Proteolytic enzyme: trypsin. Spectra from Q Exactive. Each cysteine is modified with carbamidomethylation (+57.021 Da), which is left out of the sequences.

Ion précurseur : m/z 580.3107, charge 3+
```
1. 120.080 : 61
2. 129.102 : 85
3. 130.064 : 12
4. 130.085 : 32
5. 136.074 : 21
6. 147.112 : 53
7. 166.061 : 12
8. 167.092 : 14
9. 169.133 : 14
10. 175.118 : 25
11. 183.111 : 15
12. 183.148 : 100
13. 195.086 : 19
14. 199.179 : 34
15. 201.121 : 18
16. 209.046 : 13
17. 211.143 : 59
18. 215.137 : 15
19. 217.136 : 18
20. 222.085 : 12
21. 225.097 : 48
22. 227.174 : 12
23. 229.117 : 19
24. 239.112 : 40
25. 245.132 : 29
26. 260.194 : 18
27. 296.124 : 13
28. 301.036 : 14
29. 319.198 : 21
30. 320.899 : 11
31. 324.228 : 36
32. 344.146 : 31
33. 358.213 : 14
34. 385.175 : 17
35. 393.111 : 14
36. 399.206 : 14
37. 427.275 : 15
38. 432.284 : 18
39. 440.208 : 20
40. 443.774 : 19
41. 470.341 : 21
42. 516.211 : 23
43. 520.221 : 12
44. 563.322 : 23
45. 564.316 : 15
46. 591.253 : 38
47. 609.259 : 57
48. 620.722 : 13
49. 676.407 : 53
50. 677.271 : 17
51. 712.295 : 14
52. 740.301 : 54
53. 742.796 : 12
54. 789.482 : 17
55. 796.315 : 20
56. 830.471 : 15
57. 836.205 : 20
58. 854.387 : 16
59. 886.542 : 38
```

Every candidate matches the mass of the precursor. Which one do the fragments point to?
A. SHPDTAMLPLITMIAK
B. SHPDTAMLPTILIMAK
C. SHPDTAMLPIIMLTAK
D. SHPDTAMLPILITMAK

Option C. Number of matched b and y ions: 9 for A, 7 for B, 11 for C and 9 for D.

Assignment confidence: 0.99
Marked peaks:
y1-H2O+	129.102
y1-NH3+	130.085
y1+	147.112
y2-NH3+	201.121
b2+	225.097
b6-H2O++	296.124
y3+	319.198
internal-LPI	324.228
internal-IIM	358.213
y4+	432.284
y8++	443.774
internal-PDTAM	516.211
b5-H2O+	520.221
y5+	563.322
b6-H2O+	591.253
b6+	609.259
y6+	676.407
b7+	740.301
y7+	789.482
y8+	886.542